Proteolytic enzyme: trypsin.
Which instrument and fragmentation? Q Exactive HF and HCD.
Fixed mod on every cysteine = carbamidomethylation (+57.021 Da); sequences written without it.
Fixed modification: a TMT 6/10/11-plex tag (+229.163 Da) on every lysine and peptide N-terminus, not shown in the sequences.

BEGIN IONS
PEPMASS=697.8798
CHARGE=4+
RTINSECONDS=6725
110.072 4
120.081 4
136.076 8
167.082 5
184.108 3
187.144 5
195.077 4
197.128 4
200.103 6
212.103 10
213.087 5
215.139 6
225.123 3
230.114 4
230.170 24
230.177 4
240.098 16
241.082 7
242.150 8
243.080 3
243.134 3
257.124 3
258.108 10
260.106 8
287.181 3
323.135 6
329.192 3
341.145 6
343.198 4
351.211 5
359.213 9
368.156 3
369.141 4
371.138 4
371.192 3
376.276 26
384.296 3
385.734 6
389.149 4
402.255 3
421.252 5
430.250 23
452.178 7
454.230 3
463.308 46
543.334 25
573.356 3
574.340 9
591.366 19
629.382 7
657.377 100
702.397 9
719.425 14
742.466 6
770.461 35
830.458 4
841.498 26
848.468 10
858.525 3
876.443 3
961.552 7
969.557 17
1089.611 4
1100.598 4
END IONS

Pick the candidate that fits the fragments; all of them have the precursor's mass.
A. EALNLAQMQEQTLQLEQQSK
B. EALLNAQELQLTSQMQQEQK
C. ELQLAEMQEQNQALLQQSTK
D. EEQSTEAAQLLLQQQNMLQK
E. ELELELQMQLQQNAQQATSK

A: EALNLAQMQEQTLQLEQQSK.

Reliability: confident, 99%
Peaks accounted for:
376.276	y1
463.308	y2
591.366	y3
719.425	y4
848.468	y5
961.552	y6
1089.611	y7
359.213	b1
430.250	b2
543.334	b3
657.377	b4
770.461	b5
841.498	b6
969.557	b7
1100.598	b8
573.356	y3-H2O
574.340	y3-NH3
287.181	y3-H2O^2+
702.397	y4-NH3
351.211	y4-H2O^2+
830.458	y5-H2O
402.255	a2
629.382	a4
742.466	a5
187.144	internal TL-CO
197.128	internal TL-H2O
200.103	internal AQ
212.103	internal QT-H2O
215.139	internal TL
225.123	internal LE-H2O
230.114	internal QT
240.098	internal QE-H2O
242.150	internal LQ
243.134	internal LE
257.124	internal QQ
258.108	internal QE
260.106	internal QM
343.198	internal QTL
371.138	internal MQE-H2O
371.192	internal QLE
389.149	internal MQE
230.170	whole tag